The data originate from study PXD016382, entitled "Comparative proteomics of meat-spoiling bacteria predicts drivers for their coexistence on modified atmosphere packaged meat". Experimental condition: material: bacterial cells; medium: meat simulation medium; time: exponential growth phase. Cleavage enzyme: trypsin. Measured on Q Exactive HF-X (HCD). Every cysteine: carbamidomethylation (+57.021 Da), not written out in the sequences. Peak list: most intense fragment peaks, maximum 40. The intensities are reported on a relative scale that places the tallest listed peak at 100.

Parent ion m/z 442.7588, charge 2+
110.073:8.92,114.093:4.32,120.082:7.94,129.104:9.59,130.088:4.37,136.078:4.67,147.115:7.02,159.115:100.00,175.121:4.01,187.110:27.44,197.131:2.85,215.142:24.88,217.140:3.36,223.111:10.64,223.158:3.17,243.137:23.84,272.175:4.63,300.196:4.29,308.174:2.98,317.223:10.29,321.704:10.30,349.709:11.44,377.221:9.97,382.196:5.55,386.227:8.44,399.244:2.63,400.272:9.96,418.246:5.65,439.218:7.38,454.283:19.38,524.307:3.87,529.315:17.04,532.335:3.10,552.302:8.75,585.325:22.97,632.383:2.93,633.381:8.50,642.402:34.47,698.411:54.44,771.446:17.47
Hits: {"SVLMHGLK": "99%"}
Mods: none
Chemical formula: C39H69N11O10S
Monoisotopic mass: 883.4950 Da
Error: +9.1 ppm
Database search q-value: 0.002
Peptide ends: one end was not made by the enzyme
Order not shown by the fragments: G6-L7
Identified fragments:
a2 159.115
y6 698.411
b2 187.110
y5 585.325
y4 454.283
y6(2+) 349.709
y3 317.223
y1-H2O 129.104
immonium H 110.073
internal LMHG 439.218
y1 147.115
internal LMH 382.196
y1-NH3 130.088
b3 300.196
internal HGL 308.174
y7(2+) 399.244